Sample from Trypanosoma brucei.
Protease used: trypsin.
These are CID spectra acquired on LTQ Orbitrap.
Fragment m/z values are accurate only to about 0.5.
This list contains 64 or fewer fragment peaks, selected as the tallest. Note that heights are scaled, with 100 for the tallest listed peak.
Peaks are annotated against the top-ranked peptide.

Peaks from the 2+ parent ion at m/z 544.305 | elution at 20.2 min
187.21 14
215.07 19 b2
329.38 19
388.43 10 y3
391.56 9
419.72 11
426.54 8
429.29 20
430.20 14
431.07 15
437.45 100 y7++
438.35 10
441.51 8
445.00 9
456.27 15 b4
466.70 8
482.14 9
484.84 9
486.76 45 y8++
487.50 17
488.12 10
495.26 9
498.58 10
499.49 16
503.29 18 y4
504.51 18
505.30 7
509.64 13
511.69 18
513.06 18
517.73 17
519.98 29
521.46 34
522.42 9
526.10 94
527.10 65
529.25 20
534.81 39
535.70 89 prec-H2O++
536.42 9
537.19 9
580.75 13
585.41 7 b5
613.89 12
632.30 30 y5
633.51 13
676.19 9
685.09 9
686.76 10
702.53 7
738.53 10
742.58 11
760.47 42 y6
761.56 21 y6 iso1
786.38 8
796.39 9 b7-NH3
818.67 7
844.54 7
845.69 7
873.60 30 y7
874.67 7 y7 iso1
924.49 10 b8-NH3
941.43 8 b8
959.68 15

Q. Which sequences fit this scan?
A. DVIQEDIKK 99%

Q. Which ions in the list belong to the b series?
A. b2, b4, b5 and b8.

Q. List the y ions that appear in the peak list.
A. y3, y4, y5, y6, y7 and y8.

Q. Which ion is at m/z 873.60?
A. The signal at m/z 873.60 is annotated y7: the last 7 residues (IQEDIKK), charge 1+.